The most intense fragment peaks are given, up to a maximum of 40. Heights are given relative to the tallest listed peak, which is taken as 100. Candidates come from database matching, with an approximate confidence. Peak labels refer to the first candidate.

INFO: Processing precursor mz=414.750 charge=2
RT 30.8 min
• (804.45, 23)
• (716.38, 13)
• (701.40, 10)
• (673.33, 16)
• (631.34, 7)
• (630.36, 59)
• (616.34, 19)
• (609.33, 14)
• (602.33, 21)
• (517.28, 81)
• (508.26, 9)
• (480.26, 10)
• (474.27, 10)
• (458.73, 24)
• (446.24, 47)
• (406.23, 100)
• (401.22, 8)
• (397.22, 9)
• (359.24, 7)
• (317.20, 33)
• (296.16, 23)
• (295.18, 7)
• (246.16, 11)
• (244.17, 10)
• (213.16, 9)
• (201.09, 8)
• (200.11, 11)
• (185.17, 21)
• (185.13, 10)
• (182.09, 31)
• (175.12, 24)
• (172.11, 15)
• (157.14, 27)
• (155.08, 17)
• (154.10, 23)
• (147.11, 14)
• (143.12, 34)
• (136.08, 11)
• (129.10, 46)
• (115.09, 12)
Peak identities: y1 +K at 147.11, y2 +P at 244.17, y6 at 616.34, b2 +VL at 213.16, a2 at 185.17, parent-NH3++ at 406.23
Proposed peptides: {"VLVSDAPK": 0.85, "another sequence or form": 0.15}
PTMs: none | Formula: C37H65N9O12 | Calculated mass: 827.4753 Da | Share of listed intensity explained: 20% | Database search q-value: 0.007 | Protein match: NAD(P)H-binding protein (KII88_00285, A0AB35FWQ4) | Residues: 182-189 | Taxon: Leuconostoc gelidum

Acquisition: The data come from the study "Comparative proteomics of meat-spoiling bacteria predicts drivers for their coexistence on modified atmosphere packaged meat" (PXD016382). Sample details: material: bacterial cells; medium: meat simulation medium; time: exponential growth phase. Enzymatic digestion was performed using trypsin. Acquisition details: instrument Q Exactive HF-X, fragmentation HCD.